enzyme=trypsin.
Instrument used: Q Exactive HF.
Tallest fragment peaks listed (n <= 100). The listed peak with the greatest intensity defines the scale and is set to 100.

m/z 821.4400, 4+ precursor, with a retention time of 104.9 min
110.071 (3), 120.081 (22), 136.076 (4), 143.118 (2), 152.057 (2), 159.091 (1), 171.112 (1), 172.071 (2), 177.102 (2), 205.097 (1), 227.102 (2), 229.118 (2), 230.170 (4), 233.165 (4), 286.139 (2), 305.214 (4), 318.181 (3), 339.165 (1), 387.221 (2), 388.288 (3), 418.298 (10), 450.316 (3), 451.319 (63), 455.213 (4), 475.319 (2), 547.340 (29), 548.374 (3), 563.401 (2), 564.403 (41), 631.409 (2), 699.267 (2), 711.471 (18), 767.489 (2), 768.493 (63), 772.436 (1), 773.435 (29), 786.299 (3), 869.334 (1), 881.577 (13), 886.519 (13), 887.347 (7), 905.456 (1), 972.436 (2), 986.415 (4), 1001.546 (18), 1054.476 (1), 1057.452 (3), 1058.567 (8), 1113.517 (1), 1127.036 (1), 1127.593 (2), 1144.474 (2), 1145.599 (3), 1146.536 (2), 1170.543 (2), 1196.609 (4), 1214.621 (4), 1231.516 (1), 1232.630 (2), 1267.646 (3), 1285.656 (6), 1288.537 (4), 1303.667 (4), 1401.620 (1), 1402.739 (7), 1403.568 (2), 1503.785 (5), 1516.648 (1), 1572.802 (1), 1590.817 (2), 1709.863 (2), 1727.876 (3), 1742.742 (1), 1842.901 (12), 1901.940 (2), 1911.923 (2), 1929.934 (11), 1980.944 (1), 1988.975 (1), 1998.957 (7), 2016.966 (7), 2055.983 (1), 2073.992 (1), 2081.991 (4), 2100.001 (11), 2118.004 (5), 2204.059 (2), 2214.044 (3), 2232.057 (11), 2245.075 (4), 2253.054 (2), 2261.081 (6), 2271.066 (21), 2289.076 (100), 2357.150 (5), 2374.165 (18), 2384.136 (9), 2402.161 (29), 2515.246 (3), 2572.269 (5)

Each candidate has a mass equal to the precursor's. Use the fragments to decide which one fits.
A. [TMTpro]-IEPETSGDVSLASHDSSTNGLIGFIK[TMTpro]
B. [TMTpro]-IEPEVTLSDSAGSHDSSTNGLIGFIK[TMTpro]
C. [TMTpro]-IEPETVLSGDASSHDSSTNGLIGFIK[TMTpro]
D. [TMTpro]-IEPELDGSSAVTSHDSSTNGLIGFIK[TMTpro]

[TMTpro]-IEPELDGSSAVTSHDSSTNGLIGFIK[TMTpro], choice D. Matched fragment ions of the b and y series: 21 for A, 20 for B, 20 for C and 27 for D.

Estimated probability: 0.99
Fragment assignments:
110.071,immonium H
120.081,immonium F
143.118,int. AV-CO
171.112,int. AV
172.071,int. NG
177.102,int. GF-CO
205.097,int. GF
227.102,int. EP
229.118,int. LD
286.139,int. LDG
305.214,intact tag
318.181,int. IGF
418.298,b1
451.319,y1
455.213,int. PELD
547.340,b2
564.403,y2
711.471,y3
768.493,y4
773.435,b4
881.577,y5
886.519,b5
1001.546,b6
1058.567,b7
1127.593,b8-H2O
1145.599,b8
1214.621,b9-H2O
1232.630,b9
1285.656,b10-H2O
1303.667,b10
1402.739,b11
1503.785,b12
1572.802,b13-H2O
1590.817,b13
1709.863,b14-H2O
1727.876,b14
1842.901,b15
1901.940,a16
1911.923,b16-H2O
1929.934,b16
1988.975,a17
1998.957,b17-H2O
2016.966,b17
2100.001,b18-H2O
2118.004,b18
2204.059,a19
2214.044,b19-H2O
2232.057,b19
2261.081,a20
2271.066,b20-H2O
2289.076,b20
2374.165,a21
2384.136,b21-H2O
2402.161,b21
2515.246,b22
2572.269,b23